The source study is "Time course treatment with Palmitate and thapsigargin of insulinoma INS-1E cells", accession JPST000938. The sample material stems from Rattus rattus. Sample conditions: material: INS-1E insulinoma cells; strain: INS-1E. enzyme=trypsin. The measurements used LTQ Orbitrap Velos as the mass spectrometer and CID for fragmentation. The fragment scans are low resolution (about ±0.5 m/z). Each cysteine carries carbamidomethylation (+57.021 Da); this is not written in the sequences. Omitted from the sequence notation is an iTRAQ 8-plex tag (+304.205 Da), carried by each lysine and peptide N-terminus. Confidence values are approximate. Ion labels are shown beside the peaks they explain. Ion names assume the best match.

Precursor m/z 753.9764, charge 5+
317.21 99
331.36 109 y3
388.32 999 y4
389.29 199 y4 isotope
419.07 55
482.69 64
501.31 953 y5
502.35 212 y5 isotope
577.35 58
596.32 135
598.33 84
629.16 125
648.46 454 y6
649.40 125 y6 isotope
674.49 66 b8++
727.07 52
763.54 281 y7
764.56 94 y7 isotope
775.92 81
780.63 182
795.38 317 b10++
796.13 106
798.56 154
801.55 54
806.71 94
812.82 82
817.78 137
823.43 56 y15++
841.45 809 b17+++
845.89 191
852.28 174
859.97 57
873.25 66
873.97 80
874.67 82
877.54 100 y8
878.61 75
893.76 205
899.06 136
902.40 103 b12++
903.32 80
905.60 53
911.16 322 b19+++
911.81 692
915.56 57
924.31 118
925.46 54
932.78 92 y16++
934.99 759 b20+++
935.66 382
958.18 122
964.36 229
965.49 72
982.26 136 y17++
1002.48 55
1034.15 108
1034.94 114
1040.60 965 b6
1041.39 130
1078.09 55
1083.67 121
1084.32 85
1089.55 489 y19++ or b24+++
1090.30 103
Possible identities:
1. LEDLQHM[Oxidation]CLELTVW[Dioxidation]DREPLASNDFLGGVR, 0.80
Measured neutral mass: 3764.846 Da